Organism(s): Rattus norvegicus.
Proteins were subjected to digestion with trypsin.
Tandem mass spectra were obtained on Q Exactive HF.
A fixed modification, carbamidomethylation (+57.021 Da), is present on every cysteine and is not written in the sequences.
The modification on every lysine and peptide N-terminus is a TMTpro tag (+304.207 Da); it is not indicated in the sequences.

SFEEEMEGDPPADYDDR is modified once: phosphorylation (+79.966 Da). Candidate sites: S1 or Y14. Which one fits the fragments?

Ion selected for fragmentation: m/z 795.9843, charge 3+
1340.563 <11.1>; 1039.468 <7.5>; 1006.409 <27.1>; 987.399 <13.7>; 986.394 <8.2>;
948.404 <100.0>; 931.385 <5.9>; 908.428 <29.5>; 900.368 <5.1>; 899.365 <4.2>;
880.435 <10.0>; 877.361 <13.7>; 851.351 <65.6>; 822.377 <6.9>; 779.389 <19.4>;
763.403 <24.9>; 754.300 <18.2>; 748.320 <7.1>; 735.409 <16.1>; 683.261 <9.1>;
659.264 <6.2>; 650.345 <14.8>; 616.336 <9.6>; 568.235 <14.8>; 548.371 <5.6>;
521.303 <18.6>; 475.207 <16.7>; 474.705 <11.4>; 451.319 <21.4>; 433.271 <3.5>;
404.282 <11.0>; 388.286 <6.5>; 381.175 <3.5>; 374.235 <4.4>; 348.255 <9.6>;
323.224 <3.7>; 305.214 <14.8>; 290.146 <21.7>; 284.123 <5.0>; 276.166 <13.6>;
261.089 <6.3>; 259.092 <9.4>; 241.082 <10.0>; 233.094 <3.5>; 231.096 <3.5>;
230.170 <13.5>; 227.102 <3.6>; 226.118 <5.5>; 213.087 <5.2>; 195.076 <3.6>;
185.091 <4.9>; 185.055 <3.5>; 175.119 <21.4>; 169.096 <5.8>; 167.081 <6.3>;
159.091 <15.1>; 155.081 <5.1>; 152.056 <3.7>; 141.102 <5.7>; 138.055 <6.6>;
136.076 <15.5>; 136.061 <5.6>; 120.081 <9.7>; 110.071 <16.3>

Localization to S1 is in line with y7 at 851.351, y8 at 948.404 and b5 at 1006.409; localization to Y14 is not. The modification is located at S1, i.e. S[Phospho]FEEEMEGDPPADYDDR.

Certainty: 99%
Annotation: [(175.119, "y1 +R"), (290.146, "y2 +D"), (568.235, "y4 +YD"), (683.261, "y5 +D"), (754.300, "y6 +A"), (851.351, "y7 +P"), (948.404, "y8 +P"), (474.705, "y8²⁺"), (748.320, "b3 +S[Phospho]FE"), (877.361, "b4 +E"), (1006.409, "b5 +E"), (931.385, "y8-NH3"), (521.303, "b2-H3PO4"), (650.345, "b3-H3PO4"), (779.389, "b4-H3PO4"), (908.428, "b5-H3PO4"), (1039.468, "b6-H3PO4"), (1340.563, "b9-H3PO4"), (141.102, "int. PA-CO"), (169.096, "int. PA"), (185.091, "int. DP-CO"), (213.087, "int. DP"), (231.096, "int. EE-CO"), (233.094, "int. EM-CO"), (241.082, "int. EE-H2O"), (259.092, "int. EE"), (261.089, "int. EM"), (284.123, "int. PAD"), (381.175, "int. DPPA"), (659.264, "int. PPADYD"), (120.081, "immonium F"), (136.076, "immonium Y"), (305.214, "intact tag")]